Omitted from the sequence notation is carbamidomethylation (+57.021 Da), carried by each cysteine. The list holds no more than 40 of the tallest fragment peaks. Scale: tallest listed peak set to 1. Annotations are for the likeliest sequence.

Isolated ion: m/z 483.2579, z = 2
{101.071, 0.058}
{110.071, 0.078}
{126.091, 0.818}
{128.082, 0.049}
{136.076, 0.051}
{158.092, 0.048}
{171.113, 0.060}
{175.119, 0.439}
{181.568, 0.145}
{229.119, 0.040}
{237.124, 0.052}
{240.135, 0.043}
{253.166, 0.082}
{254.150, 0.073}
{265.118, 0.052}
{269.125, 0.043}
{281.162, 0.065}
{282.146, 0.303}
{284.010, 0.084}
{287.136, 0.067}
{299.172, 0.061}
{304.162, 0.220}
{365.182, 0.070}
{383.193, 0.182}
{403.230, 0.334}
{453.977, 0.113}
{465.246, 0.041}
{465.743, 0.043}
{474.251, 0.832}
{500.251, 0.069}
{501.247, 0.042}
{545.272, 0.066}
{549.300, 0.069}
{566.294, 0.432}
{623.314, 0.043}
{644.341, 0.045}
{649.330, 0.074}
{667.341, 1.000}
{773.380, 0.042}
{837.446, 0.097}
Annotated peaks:
y1 +R: 175.119
y2 +E: 304.162
y3 +V: 403.230
y4 +Y: 566.294
y5 +T: 667.341
y6 +K[+42.0106]: 837.446
b2 +QK[+42.0106]: 299.172
b4(2+) +TY: 282.146
y1-NH3: 158.092
y2-NH3: 287.136
y5-H2O: 649.330
b2-H2O: 281.162
b3-NH3: 383.193
b4-H2O: 545.272
b5-H2O: 644.341
b6-H2O: 773.380
a1: 101.071
precursor-H2O(2+): 474.251
internal-VE: 229.119
internal-TY-CO: 237.124
internal-TY: 265.118
Imm-K(ac)-NH3: 126.091
Imm-Y: 136.076
Suggested sequence: QK[+42.0106]TYVER, confident, 99%
Modified residues: acetylation on K2
Formula: C42H68N12O14
Calculated monoisotopic mass: 964.4978 Da
Mass error: +3.6 ppm
Bond coverage: 6 of 6
Observed mass: 964.501 Da
Order not shown by the fragments: none

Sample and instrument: Material from Saccharomyces cerevisiae was analysed. The sample: material: cells; medium: medium lacking leucine and uracil. Peptides were produced with trypsin as the protease. Instrument: Orbitrap Eclipse, HCD.